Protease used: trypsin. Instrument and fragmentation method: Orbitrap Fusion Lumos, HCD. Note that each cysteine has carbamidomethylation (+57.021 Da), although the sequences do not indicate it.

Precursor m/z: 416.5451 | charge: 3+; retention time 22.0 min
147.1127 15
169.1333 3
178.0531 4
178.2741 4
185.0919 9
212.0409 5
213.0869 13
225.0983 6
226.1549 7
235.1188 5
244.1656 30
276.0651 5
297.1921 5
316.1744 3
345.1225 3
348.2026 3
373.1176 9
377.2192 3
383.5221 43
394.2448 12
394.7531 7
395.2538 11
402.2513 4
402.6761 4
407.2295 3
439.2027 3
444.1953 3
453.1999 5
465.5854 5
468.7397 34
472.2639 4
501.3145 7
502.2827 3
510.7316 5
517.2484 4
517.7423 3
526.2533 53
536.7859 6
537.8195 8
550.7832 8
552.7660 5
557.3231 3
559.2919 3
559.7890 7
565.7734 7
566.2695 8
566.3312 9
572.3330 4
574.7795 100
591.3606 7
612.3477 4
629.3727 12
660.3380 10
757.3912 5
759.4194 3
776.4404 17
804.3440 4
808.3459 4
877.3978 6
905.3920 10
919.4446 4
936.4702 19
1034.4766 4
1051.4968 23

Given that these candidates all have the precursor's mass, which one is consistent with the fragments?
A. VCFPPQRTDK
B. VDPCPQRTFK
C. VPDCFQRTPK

C, VPDCFQRTPK.

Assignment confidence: firm, 99%
Annotated peaks: y1 +K at 147.1127; y2 +P at 244.1656; y4 +RT at 501.3145; y5 +Q at 629.3727; y6 +F at 776.4404; y7 +C at 936.4702; y7(2+) at 468.7397; y8 +D at 1051.4968; y8(2+) at 526.2533; y9(2+) +P at 574.7795; y9(3+) at 383.5221; y2-18 at 226.1549; y5-17 at 612.3477; y6-17 at 759.4194; y7-17 at 919.4446; y8-17 at 1034.4766; y8-18(2+) at 517.2484; y8-17(2+) at 517.7423; y9-18(2+) at 565.7734; y9-17(2+) at 566.2695; a2 at 169.1333; internal-PD-28 at 185.0919; internal-PD at 213.0869; internal-DC at 276.0651; internal-PDC at 373.1176; internal-PDCFQR at 804.3440